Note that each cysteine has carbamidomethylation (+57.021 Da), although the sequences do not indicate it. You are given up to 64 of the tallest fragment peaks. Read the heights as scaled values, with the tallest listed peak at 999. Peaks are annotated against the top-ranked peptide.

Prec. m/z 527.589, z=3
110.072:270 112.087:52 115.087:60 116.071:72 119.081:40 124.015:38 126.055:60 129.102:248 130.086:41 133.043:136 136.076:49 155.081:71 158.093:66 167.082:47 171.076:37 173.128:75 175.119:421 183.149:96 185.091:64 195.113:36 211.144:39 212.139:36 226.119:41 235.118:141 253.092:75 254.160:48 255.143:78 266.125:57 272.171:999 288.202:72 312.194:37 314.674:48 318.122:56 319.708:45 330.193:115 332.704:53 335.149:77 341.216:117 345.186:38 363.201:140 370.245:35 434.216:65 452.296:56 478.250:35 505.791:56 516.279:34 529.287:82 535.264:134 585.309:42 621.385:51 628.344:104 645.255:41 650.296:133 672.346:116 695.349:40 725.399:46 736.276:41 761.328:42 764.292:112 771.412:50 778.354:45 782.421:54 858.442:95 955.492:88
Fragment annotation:
112.087  imm(R-17)
133.043  imm(C(cam))
158.093  y1-17
175.119  y1
318.122  y2-17
335.149  y2
370.245  b3
434.216  y3
535.264  y4
650.296  y5
761.328  y6-17
778.354  y6
Best hit: KQLCTATQDTVCR, confident, 99%
Modifications: only the fixed ones | Bond coverage: 7 of 12 | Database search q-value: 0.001 | Protein: Tumor necrosis factor receptor superfamily member 4 (TNFRSF4, P43489) | Taxon: Homo sapiens | Observed mass: 1579.745 Da | Residues the ladder does not order: K1-L3, C4-T7

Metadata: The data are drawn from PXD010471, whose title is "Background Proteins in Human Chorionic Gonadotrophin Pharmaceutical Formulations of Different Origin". Species: Homo sapiens. Protease for the digest: trypsin. Instrument: Q Exactive (fragmentation by HCD).